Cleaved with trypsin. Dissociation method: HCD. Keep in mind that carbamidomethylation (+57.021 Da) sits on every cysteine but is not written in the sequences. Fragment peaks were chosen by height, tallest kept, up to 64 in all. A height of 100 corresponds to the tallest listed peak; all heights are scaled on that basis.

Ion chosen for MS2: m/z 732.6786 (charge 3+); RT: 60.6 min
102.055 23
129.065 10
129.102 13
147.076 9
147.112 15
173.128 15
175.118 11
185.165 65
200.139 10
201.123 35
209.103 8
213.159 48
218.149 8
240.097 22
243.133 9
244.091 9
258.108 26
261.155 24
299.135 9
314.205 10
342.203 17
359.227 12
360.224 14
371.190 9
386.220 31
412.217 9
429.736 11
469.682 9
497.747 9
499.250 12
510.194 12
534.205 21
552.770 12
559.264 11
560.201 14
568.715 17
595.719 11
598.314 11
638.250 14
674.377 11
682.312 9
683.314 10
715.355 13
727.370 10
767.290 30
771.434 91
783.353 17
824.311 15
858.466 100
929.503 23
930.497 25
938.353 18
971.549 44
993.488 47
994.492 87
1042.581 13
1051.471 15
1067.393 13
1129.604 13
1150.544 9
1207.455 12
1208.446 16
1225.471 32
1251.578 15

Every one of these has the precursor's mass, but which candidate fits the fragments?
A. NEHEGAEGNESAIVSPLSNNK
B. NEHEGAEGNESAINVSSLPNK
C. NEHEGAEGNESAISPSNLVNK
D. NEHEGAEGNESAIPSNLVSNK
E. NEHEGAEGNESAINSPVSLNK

C, namely NEHEGAEGNESAISPSNLVNK. Matched b and y ions stand at 18 for A, 18 for B, 22 for C, 19 for D and 18 for E.

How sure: 99%
Identified fragments: y8+ (858.466) | y7+ (771.434) | int LV-CO (185.165) | int LV (213.159) | y9+ (971.549) | int IS (201.123) | b12+ (1225.471) | y7++ (386.220) | b7+ (767.290) | int EGA (258.108) | y2+ (261.155) | imm(E) (102.055) | int EGA-H2O (240.097) | b10++ (534.205) | b9+ (938.353) | b11-H2O++ (568.715) | b12-NH3+ (1208.446) | y1+ (147.112) | int IS-CO (173.128) | b8+ (824.311) | b6+ (638.250) | y3+ (360.224) | y10+ (1042.581) | y14++ (715.355) | y1-H2O+ (129.102) | y11+ (1129.604) | b10+ (1067.393) | b4+ (510.194) | b12-H2O+ (1207.455) | y8++ (429.736) | y6+ (674.377) | int GA (129.065) | int PSNL (412.217) | b9++ (469.682) | int PSN (299.135) | b2+ (244.091)